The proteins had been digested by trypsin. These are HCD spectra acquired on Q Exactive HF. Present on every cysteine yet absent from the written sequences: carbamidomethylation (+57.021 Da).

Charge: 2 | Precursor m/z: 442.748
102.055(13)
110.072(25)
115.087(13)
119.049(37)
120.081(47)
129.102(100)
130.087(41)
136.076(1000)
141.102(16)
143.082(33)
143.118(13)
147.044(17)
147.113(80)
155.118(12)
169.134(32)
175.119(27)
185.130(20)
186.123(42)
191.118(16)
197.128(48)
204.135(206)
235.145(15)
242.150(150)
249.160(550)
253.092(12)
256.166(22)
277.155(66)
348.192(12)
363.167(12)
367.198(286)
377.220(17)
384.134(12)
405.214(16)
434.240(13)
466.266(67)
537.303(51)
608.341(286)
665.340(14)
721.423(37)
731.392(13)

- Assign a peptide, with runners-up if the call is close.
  {"YIAAVYGK": "99%"}

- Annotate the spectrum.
  y1+: 147.113
y2+: 204.135
y3+: 367.198
y4+: 466.266
y5+: 537.303
y6+: 608.341
y7+: 721.423
b2+: 277.155
b3+: 348.192
y1-H2O+: 129.102
y1-NH3+: 130.087
y2-H2O+: 186.123
a2+: 249.160
int AA-CO: 115.087
int AA: 143.082
int IA: 185.130
int AAV: 242.150
int IAA: 256.166
int AAVY: 405.214
Y immonium: 136.076